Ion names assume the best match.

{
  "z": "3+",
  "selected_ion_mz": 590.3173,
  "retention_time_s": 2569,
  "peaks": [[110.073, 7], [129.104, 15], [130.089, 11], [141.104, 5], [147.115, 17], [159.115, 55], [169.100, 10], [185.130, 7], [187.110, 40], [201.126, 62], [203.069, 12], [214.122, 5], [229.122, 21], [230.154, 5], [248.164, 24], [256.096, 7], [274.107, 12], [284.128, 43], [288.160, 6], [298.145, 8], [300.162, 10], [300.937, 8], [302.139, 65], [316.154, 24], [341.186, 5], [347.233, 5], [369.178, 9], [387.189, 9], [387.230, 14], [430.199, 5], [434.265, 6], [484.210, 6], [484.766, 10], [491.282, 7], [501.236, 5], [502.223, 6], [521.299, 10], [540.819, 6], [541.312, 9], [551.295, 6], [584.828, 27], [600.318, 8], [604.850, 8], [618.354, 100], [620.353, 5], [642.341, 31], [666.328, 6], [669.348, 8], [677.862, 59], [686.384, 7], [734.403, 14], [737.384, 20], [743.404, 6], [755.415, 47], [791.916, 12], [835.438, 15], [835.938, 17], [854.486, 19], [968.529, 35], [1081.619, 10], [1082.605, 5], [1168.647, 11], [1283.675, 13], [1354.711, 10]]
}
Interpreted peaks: 147.115: y1; 248.164: y2; 347.233: y3; 434.265: y4; 521.299: y5; 618.354: y6; 755.415: y7; 854.486: y8; 968.529: y9; 484.766: y9 2+; 1081.619: y10; 541.312: y10 2+; 1168.647: y11; 584.828: y11 2+; 1283.675: y12; 642.341: y12 2+; 1354.711: y13; 677.862: y13 2+; 734.403: y14 2+; 791.916: y15 2+; 835.438: y16 2+; 187.110: b2; 302.139: b3; 129.104: y1-H2O; 130.089: y1-NH3; 230.154: y2-H2O; 669.348: y13-NH3 2+; 169.100: b2-H2O; 284.128: b3-H2O; 159.115: a2; 185.130: int IA; 201.126: int SL; 203.069: int SD; 214.122: int NV; 229.122: int DI; 256.096: int ADS-H2O; 274.107: int ADS; 288.160: int SVT; 298.145: int SDI-H2O; 300.162: int DIA; 316.154: int SDI; 430.199: int DSLN; 110.073: imm. H; 835.938: y16 2+ iso1
Peptide call: VSDIADSLNVHPSSVTK
Estimated confidence: confident, 99%
Alternatives: none
Elemental formula: C75H125N21O28
Error: +16.8 ppm
Share of listed intensity explained: 86%
Bond coverage: 16 of 16
Protein match: Manganese transport regulator (mntR, A0A1D2LA14)
Observed mass: 1767.930 Da

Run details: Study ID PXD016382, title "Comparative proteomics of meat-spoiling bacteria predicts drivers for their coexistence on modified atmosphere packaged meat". The sample: material: bacterial cells; medium: meat simulation medium; time: exponential growth phase. Proteolysis was carried out with trypsin. The spectra come from Q Exactive HF-X, and fragmentation was by HCD.